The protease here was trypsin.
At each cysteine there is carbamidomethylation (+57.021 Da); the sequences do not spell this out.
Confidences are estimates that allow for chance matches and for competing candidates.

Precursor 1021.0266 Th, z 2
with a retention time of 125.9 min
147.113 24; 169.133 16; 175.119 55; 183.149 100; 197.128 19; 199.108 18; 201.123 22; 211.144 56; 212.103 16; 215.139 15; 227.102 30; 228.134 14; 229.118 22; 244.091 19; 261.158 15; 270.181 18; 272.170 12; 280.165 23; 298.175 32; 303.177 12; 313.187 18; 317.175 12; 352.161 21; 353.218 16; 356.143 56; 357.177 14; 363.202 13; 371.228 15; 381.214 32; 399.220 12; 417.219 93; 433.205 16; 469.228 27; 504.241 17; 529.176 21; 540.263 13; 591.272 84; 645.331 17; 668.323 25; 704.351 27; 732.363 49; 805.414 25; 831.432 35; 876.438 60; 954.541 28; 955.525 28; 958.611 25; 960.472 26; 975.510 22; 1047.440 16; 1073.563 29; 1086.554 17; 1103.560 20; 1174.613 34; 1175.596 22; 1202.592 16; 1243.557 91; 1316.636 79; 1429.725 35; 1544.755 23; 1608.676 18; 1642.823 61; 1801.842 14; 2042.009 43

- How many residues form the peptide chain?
  It contains 20 residues.

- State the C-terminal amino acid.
  K, lysine.

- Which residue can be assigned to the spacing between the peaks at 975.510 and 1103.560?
  Gap of 128.050 observed, consistent with residue mass 128.059 for glutamine (Q).

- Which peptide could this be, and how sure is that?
  PISTPEEIAQVATISANGDK (almost certain, 99%)

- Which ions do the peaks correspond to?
    147.11 y1
  433.21 y4
  504.24 y5
  591.27 y6
  704.35 y7
  805.41 y8
  876.44 y9
  975.51 y10
  1103.56 y11
  1174.61 y12
  1642.82 y16
  211.14 b2
  298.18 b3
  399.22 b4
  1086.55 y11-NH3
  280.17 b3-H2O
  381.21 b4-H2O
  183.15 a2
  270.18 a3
  371.23 a4
  313.19 int(IAQ)
  356.14 int(PEE)
  469.23 int(PEEI)
  540.26 int(PEEIA)
  668.32 int(PEEIAQ)